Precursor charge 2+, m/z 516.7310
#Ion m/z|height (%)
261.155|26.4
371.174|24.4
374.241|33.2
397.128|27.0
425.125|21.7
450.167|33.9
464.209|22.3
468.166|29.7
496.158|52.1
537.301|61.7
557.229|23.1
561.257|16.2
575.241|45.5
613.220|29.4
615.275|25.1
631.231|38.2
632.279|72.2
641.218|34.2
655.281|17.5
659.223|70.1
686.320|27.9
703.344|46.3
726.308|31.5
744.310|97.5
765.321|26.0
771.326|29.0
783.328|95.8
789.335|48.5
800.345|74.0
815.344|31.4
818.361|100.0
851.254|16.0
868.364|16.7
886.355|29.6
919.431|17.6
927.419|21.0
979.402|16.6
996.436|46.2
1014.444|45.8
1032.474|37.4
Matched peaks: 261.155: y2 | 374.241: y3 | 397.128: a4 | 425.125: b4 | 468.166: a5 | 496.158: b5 | 537.301: y4 | 631.231: a6 | 641.218: b6-H2O | 659.223: b6 | 800.345: y7-H2O | 818.361: y7 | 886.355: b8
Peptide matches:
  DVDAAYLNK with an aluminium ion in place of three protons (+23.958 Da) (unlocalised)	fairly confident
Protein: Keratin, type II cytoskeletal 4 (KRT4, P19013)
Position in protein: 247-255
Species: Homo sapiens

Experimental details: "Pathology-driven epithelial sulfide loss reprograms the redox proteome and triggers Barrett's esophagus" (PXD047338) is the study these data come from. Biological source: Homo sapiens. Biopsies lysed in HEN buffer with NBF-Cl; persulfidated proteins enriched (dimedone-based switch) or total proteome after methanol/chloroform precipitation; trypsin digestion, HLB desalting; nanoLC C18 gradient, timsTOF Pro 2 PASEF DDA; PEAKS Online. Sample conditions: material: esophageal biopsy. Protease used: trypsin. MS/MS acquired on timsTOF Pro 2.